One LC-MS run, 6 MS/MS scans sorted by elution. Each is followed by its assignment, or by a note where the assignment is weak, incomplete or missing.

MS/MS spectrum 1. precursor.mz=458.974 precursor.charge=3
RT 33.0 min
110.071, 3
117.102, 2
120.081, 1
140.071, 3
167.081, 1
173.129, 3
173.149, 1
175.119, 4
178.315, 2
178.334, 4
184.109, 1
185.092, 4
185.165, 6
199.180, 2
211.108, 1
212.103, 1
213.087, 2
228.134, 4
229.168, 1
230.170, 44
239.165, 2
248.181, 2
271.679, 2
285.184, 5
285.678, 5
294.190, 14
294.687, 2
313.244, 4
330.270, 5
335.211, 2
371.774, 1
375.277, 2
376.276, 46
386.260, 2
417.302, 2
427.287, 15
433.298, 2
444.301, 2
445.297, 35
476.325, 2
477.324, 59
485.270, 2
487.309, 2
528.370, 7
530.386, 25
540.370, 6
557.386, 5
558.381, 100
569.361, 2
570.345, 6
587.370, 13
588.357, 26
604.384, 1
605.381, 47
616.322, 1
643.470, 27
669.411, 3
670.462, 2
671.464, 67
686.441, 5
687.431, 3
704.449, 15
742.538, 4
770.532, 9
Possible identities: {"K(tmt)SLLVQTK(tmt)": "highly likely, 90%"}
PTMs: a TMT 6/10/11-plex tag on K1 and a TMT 6/10/11-plex tag on K8
Formula: C57[13C]8H117N13[15N]2O16
Cleavages seen: 6 of 7
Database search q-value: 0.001
Protein match: Large ribosomal subunit protein uL3 (RPL3, P39023)
Residues the ladder does not order: K1-S2
Matched peaks:
110.071, 3 = unassigned
117.102, 2 = unassigned
120.081, 1 = unassigned
140.071, 3 = unassigned
167.081, 1 = unassigned
173.129, 3 = unassigned
173.149, 1 = unassigned
175.119, 4 = unassigned
178.315, 2 = unassigned
178.334, 4 = unassigned
184.109, 1 = unassigned
185.092, 4 = unassigned
185.165, 6 = unassigned
199.180, 2 = unassigned
211.108, 1 = unassigned
212.103, 1 = unassigned
213.087, 2 = unassigned
228.134, 4 = internal-VQ
229.168, 1 = unassigned
230.170, 44 = tag ion
239.165, 2 = y2^2
248.181, 2 = unassigned
271.679, 2 = unassigned
285.184, 5 = unassigned
285.678, 5 = unassigned
294.190, 14 = y3-H2O^2
294.687, 2 = unassigned
313.244, 4 = unassigned
330.270, 5 = a1
335.211, 2 = unassigned
371.774, 1 = unassigned
375.277, 2 = unassigned
376.276, 46 = y1
386.260, 2 = unassigned
417.302, 2 = a2
427.287, 15 = b2-H2O
433.298, 2 = unassigned
444.301, 2 = unassigned
445.297, 35 = b2
476.325, 2 = unassigned
477.324, 59 = y2
485.270, 2 = unassigned
487.309, 2 = unassigned
528.370, 7 = unassigned
530.386, 25 = a3
540.370, 6 = b3-H2O
557.386, 5 = unassigned
558.381, 100 = b3
569.361, 2 = unassigned
570.345, 6 = unassigned
587.370, 13 = y3-H2O
588.357, 26 = y3-NH3
604.384, 1 = unassigned
605.381, 47 = y3
616.322, 1 = unassigned
643.470, 27 = a4
669.411, 3 = unassigned
670.462, 2 = unassigned
671.464, 67 = b4
686.441, 5 = y4-H2O
687.431, 3 = unassigned
704.449, 15 = y4
742.538, 4 = a5
770.532, 9 = b5

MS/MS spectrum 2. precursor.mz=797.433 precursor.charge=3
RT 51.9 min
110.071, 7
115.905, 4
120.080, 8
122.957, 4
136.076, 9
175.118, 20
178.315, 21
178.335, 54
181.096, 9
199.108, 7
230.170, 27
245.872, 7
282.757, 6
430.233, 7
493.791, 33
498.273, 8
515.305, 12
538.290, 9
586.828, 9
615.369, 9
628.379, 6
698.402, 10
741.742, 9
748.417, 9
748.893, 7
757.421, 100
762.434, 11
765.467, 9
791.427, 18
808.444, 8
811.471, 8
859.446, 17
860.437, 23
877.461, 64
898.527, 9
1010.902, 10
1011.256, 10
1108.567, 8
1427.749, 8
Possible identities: {"QK(tmt)EFDPTITDASLSLPSRR": "highly likely, 90%"}
PTMs: a TMT 6/10/11-plex tag on K2
Formula: C101[13C]4H173N28[15N]O34
Cleavages seen: 7 of 18
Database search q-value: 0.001
Protein match: Caldesmon (CALD1, Q05682)
Residues the ladder does not order: Q1-E3, P6-T7, I8-D10, A11-L15, P16-R18
Matched peaks:
110.071, 7 = unassigned
115.905, 4 = unassigned
120.080, 8 = immonium F
122.957, 4 = unassigned
136.076, 9 = unassigned
175.118, 20 = y1
178.315, 21 = unassigned
178.335, 54 = unassigned
181.096, 9 = internal-PT-H2O
199.108, 7 = internal-PT
230.170, 27 = tag ion
245.872, 7 = unassigned
282.757, 6 = unassigned
430.233, 7 = b5-H2O^2
493.791, 33 = y9^2
498.273, 8 = y4-NH3
515.305, 12 = y4
538.290, 9 = b7^2
586.828, 9 = unassigned
615.369, 9 = b3
628.379, 6 = unassigned
698.402, 10 = y6-NH3
741.742, 9 = unassigned
748.417, 9 = y14-H2O^2
748.893, 7 = unassigned
757.421, 100 = y14^2
762.434, 11 = b4
765.467, 9 = unassigned
791.427, 18 = p-H2O^3
808.444, 8 = unassigned
811.471, 8 = y7-NH3
859.446, 17 = b5-H2O
860.437, 23 = b5-NH3
877.461, 64 = b5
898.527, 9 = unassigned
1010.902, 10 = unassigned
1011.256, 10 = unassigned
1108.567, 8 = unassigned
1427.749, 8 = unassigned

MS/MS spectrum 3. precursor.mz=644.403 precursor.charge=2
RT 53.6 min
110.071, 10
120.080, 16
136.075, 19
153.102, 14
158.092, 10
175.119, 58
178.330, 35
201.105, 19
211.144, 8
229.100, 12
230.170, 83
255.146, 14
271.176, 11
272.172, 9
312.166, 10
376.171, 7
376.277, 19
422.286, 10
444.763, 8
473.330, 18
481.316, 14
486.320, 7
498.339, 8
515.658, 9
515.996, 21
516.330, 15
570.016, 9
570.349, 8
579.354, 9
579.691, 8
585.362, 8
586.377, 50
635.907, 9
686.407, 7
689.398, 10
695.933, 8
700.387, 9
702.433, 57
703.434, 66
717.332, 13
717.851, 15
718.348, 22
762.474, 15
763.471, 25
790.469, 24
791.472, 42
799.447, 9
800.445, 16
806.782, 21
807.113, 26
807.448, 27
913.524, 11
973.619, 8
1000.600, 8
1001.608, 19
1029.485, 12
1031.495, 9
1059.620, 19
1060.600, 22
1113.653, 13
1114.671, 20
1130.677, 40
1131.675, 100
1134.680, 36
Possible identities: {"K(tmt)LDGFPLLR": "less likely, 25%", "(tmt)-KLDGFPLLR": "less likely, 25%", "other": "about even, 50%"}
Same sequence; the site is what is uncertain.
Matched peaks (best match):
110.071, 10 = unassigned
120.080, 16 = immonium F
136.075, 19 = unassigned
153.102, 14 = unassigned
158.092, 10 = y1-NH3
175.119, 58 = y1
178.330, 35 = unassigned
201.105, 19 = unassigned
211.144, 8 = unassigned
229.100, 12 = unassigned
230.170, 83 = tag ion
255.146, 14 = unassigned
271.176, 11 = y2-NH3
272.172, 9 = unassigned
312.166, 10 = unassigned
376.171, 7 = unassigned
376.277, 19 = unassigned
422.286, 10 = unassigned
444.763, 8 = unassigned
473.330, 18 = unassigned
481.316, 14 = y4-NH3
486.320, 7 = unassigned
498.339, 8 = y4
515.658, 9 = unassigned
515.996, 21 = unassigned
516.330, 15 = unassigned
570.016, 9 = unassigned
570.349, 8 = unassigned
579.354, 9 = unassigned
579.691, 8 = unassigned
585.362, 8 = unassigned
586.377, 50 = b3
635.907, 9 = unassigned
686.407, 7 = unassigned
689.398, 10 = unassigned
695.933, 8 = unassigned
700.387, 9 = unassigned
702.433, 57 = y6
703.434, 66 = unassigned
717.332, 13 = unassigned
717.851, 15 = unassigned
718.348, 22 = unassigned
762.474, 15 = a5
763.471, 25 = unassigned
790.469, 24 = b5
791.472, 42 = unassigned
799.447, 9 = y7-H2O
800.445, 16 = unassigned
806.782, 21 = unassigned
807.113, 26 = unassigned
807.448, 27 = unassigned
913.524, 11 = y8-NH3
973.619, 8 = unassigned
1000.600, 8 = b7
1001.608, 19 = unassigned
1029.485, 12 = unassigned
1031.495, 9 = unassigned
1059.620, 19 = unassigned
1060.600, 22 = unassigned
1113.653, 13 = unassigned
1114.671, 20 = unassigned
1130.677, 40 = unassigned
1131.675, 100 = unassigned
1134.680, 36 = unassigned

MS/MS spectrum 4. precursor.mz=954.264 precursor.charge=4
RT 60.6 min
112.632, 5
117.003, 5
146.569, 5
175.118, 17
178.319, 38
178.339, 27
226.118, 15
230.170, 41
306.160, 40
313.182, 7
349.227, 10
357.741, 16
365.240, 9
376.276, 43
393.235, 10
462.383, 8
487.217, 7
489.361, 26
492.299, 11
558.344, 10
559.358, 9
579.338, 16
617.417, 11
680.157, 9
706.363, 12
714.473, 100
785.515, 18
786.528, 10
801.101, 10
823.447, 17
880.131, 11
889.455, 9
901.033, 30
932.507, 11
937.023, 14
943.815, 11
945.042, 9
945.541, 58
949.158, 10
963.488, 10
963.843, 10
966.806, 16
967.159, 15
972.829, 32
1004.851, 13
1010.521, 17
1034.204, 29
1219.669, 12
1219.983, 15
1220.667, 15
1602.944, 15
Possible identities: {"(tmt)-YVSHGATGK(tmt)GNDQVRFELSC(cam)YSLAPQIK(tmt) at M+1": "highly likely, 90%"}
PTMs: a TMT 6/10/11-plex tag on the N-terminus, a TMT 6/10/11-plex tag on K9, carbamidomethylation on C20 and a TMT 6/10/11-plex tag on K28
Formula: C161[13C]12H273N42[15N]3O49S
Cleavages seen: 9 of 27
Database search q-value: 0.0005
Protein match: Argininosuccinate synthase (ASS1, P00966)
Residues the ladder does not order: H4-D12, Q13-L23
Matched peaks:
112.632, 5 = unassigned
117.003, 5 = unassigned
146.569, 5 = unassigned
175.118, 17 = unassigned
178.319, 38 = unassigned
178.339, 27 = unassigned
226.118, 15 = unassigned
230.170, 41 = tag ion
306.160, 40 = unassigned
313.182, 7 = unassigned
349.227, 10 = y4-NH3^2
357.741, 16 = y4^2
365.240, 9 = a1
376.276, 43 = y1
393.235, 10 = b1
462.383, 8 = unassigned
487.217, 7 = unassigned
489.361, 26 = y2
492.299, 11 = b2
558.344, 10 = unassigned
559.358, 9 = unassigned
579.338, 16 = b3
617.417, 11 = y3
680.157, 9 = unassigned
706.363, 12 = unassigned
714.473, 100 = y4
785.515, 18 = y5
786.528, 10 = unassigned
801.101, 10 = unassigned
823.447, 17 = b12^2
880.131, 11 = unassigned
889.455, 9 = unassigned
901.033, 30 = unassigned
932.507, 11 = unassigned
937.023, 14 = unassigned
943.815, 11 = unassigned
945.042, 9 = unassigned
945.541, 58 = unassigned
949.158, 10 = unassigned
963.488, 10 = unassigned
963.843, 10 = unassigned
966.806, 16 = unassigned
967.159, 15 = unassigned
972.829, 32 = unassigned
1004.851, 13 = unassigned
1010.521, 17 = unassigned
1034.204, 29 = unassigned
1219.669, 12 = unassigned
1219.983, 15 = unassigned
1220.667, 15 = unassigned
1602.944, 15 = unassigned

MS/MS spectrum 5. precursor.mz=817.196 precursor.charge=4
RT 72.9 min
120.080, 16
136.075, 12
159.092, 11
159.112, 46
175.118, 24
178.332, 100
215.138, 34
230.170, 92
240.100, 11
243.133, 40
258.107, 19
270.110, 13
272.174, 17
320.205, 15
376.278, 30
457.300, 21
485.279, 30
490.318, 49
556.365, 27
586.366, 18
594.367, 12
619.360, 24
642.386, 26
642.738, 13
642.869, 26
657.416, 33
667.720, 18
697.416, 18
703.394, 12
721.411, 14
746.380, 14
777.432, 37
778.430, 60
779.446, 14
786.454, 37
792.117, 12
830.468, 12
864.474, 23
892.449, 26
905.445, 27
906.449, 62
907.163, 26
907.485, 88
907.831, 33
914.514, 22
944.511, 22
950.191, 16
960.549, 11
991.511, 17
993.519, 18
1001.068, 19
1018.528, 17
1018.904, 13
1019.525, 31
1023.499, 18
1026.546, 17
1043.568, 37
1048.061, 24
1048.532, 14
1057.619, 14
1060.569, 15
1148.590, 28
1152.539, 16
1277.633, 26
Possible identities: {"LNVTEQEK(tmt)IDK(tmt)LMIEMDGTENK(tmt)": "highly likely, 90%"}
PTMs: a TMT 6/10/11-plex tag on K8, a TMT 6/10/11-plex tag on K11 and a TMT 6/10/11-plex tag on K22
Formula: C132[13C]12H244N31[15N]3O46S2
Cleavages seen: 10 of 21
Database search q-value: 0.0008
Protein match: Alpha-enolase (ENO1, P06733)
Residues the ladder does not order: L1-K8, D10-M13, G18-T19
Matched peaks:
120.080, 16 = unassigned
136.075, 12 = unassigned
159.092, 11 = unassigned
159.112, 46 = unassigned
175.118, 24 = unassigned
178.332, 100 = unassigned
215.138, 34 = unassigned
230.170, 92 = tag ion
240.100, 11 = unassigned
243.133, 40 = unassigned
258.107, 19 = unassigned
270.110, 13 = unassigned
272.174, 17 = unassigned
320.205, 15 = unassigned
376.278, 30 = y1
457.300, 21 = unassigned
485.279, 30 = unassigned
490.318, 49 = y2
556.365, 27 = unassigned
586.366, 18 = unassigned
594.367, 12 = unassigned
619.360, 24 = y3
642.386, 26 = unassigned
642.738, 13 = unassigned
642.869, 26 = b9^2
657.416, 33 = unassigned
667.720, 18 = b13^3
697.416, 18 = unassigned
703.394, 12 = y4-NH3
721.411, 14 = unassigned
746.380, 14 = y11-H2O^2
777.432, 37 = y5
778.430, 60 = unassigned
779.446, 14 = unassigned
786.454, 37 = unassigned
792.117, 12 = b16^3
830.468, 12 = b17^3
864.474, 23 = unassigned
892.449, 26 = y6
905.445, 27 = unassigned
906.449, 62 = unassigned
907.163, 26 = unassigned
907.485, 88 = unassigned
907.831, 33 = unassigned
914.514, 22 = unassigned
944.511, 22 = unassigned
950.191, 16 = unassigned
960.549, 11 = unassigned
991.511, 17 = y13^2
993.519, 18 = unassigned
1001.068, 19 = b13^2
1018.528, 17 = unassigned
1018.904, 13 = unassigned
1019.525, 31 = unassigned
1023.499, 18 = y7
1026.546, 17 = unassigned
1043.568, 37 = unassigned
1048.061, 24 = y14^2
1048.532, 14 = unassigned
1057.619, 14 = b14^2
1060.569, 15 = unassigned
1148.590, 28 = unassigned
1152.539, 16 = y8
1277.633, 26 = unassigned

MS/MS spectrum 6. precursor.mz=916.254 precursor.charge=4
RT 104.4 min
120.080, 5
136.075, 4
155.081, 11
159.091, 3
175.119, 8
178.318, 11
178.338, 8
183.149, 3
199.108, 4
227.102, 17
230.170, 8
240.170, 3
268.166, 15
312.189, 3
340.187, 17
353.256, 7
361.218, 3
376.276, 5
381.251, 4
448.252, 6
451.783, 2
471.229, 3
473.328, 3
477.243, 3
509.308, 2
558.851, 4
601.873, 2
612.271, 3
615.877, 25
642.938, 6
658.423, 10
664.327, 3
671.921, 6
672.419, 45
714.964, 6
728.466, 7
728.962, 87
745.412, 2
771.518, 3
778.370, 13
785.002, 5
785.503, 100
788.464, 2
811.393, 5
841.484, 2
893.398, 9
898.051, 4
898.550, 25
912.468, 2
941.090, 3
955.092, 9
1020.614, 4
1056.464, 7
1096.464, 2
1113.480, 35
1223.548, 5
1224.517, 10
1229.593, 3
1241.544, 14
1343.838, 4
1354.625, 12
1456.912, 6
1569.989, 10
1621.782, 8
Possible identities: {"(tmt)-VSK(tmt)ETLNLLLPEIMPGLIQGYDNSESSVR at M+1": "almost certain, 99%"}
PTMs: a TMT 6/10/11-plex tag on the N-terminus and a TMT 6/10/11-plex tag on K3
Formula: C156[13C]8H272N38[15N]2O51S
Cleavages seen: 18 of 28
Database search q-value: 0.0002
Protein match: CLIP-associating protein 2 (CLASP2, O75122)
Residues the ladder does not order: V1-L6, P11-E12, P15-L17, S24-E25, S27-V28
Matched peaks:
120.080, 5 = unassigned
136.075, 4 = immonium Y
155.081, 11 = internal-PG
159.091, 3 = unassigned
175.119, 8 = y1
178.318, 11 = unassigned
178.338, 8 = unassigned
183.149, 3 = unassigned
199.108, 4 = internal-PE-CO
227.102, 17 = internal-PE
230.170, 8 = tag ion
240.170, 3 = unassigned
268.166, 15 = internal-PGL
312.189, 3 = unassigned
340.187, 17 = internal-LPE
353.256, 7 = unassigned
361.218, 3 = y3
376.276, 5 = unassigned
381.251, 4 = internal-PGLI
448.252, 6 = y4
451.783, 2 = unassigned
471.229, 3 = internal-PEIM
473.328, 3 = unassigned
477.243, 3 = unassigned
509.308, 2 = internal-PGLIQ
558.851, 4 = b6^2
601.873, 2 = unassigned
612.271, 3 = y11-H2O^2
615.877, 25 = b7^2
642.938, 6 = unassigned
658.423, 10 = unassigned
664.327, 3 = y6
671.921, 6 = unassigned
672.419, 45 = b8^2
714.964, 6 = unassigned
728.466, 7 = unassigned
728.962, 87 = b9^2
745.412, 2 = unassigned
771.518, 3 = unassigned
778.370, 13 = y7
785.002, 5 = unassigned
785.503, 100 = b10^2
788.464, 2 = unassigned
811.393, 5 = y15^2
841.484, 2 = unassigned
893.398, 9 = y8
898.051, 4 = unassigned
898.550, 25 = b12^2
912.468, 2 = unassigned
941.090, 3 = unassigned
955.092, 9 = b13^2
1020.614, 4 = b14^2
1056.464, 7 = y9
1096.464, 2 = y10-NH3
1113.480, 35 = y10
1223.548, 5 = unassigned
1224.517, 10 = y11-NH3
1229.593, 3 = unassigned
1241.544, 14 = y11
1343.838, 4 = b8
1354.625, 12 = y12
1456.912, 6 = b9
1569.989, 10 = b10
1621.782, 8 = y15

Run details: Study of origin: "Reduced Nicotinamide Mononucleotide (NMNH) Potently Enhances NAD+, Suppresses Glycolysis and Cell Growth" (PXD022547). The sample was prepared from Homo sapiens. Recorded for this sample: material: cultured cells. Cleaved with trypsin. These are HCD spectra acquired on Orbitrap Fusion Lumos.